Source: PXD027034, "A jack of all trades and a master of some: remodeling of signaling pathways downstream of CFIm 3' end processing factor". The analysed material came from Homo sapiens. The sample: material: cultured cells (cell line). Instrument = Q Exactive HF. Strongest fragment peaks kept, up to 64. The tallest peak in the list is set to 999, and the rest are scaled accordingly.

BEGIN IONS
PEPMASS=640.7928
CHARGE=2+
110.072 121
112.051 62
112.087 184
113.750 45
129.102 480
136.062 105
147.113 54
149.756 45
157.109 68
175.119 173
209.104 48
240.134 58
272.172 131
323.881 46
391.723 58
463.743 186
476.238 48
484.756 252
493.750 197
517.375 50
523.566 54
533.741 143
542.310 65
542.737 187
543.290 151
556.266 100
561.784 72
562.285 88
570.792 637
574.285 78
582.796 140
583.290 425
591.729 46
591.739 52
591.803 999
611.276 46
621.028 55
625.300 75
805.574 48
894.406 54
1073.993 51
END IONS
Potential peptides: no reliable match
Observed mass: 1279.571 Da